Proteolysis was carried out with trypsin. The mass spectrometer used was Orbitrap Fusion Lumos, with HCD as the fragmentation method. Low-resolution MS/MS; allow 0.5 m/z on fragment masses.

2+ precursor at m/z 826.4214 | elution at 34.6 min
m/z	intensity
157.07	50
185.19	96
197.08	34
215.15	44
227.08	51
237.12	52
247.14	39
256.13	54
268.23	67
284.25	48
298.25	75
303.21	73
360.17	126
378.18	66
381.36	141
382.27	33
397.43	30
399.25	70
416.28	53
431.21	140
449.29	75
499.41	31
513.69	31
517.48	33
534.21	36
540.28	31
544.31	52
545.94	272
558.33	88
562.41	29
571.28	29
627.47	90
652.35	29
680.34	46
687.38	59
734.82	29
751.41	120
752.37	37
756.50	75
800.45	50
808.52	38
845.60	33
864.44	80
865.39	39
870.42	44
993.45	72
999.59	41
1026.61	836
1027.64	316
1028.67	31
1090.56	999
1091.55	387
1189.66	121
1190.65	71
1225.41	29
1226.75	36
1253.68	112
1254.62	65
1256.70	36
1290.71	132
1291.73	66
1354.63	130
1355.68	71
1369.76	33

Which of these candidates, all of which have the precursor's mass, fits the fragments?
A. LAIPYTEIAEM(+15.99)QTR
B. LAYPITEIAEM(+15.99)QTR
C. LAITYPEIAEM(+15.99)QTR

Answer: C

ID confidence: 99%
Fragment ions: 185.19 [b2] | 298.25 [b3] | 381.36 [b4-18] | 399.25 [b4] | 544.31 [b5-18] | 545.94 [y9^2] | 562.41 [b5] | 627.47 [y10^2] | 680.34 [y5] | 751.41 [y6] | 752.37 [y6+i] | 864.44 [y7] | 865.39 [y7+i] | 993.45 [y8] | 1090.56 [y9] | 1091.55 [y9+i] | 1253.68 [y10] | 1254.62 [y10+i] | 1354.63 [y11] | 1355.68 [y11+i]